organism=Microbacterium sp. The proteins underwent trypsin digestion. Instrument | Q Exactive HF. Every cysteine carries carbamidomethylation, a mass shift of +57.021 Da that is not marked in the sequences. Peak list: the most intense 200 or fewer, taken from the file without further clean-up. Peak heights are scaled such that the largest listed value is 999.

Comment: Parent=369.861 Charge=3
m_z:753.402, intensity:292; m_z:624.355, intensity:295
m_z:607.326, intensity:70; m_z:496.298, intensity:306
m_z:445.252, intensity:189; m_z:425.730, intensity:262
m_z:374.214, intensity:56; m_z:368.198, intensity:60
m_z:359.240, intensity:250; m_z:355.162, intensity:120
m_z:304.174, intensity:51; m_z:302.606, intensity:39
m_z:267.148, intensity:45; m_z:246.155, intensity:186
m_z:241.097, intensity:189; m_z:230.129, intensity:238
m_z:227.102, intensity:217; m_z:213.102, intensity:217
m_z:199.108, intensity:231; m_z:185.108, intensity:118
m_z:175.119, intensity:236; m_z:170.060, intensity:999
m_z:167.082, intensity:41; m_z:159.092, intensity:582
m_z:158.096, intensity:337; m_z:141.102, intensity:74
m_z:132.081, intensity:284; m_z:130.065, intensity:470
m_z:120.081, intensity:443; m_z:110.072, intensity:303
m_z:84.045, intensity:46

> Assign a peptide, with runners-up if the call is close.
WAPEQHLAR
Certainty: 99%

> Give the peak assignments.
y(1) +R 175.119, y(2) +A 246.155, y(3) +L 359.240, y(4) +H 496.298, y(5) +Q 624.355, y(6) +E 753.402, y(7)++ +P 425.730, y(5)-NH3 607.326, y(6)-H2O++ 368.198, a(2) 230.129, internal-PE-CO 199.108, internal-PE 227.102, internal-PEQ 355.162, immonium E-H2O 84.045, immonium H 110.072, immonium W 159.092

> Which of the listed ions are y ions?
y1, y2, y3, y4, y5, y6 and y7.

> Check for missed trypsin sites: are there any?
None were missed.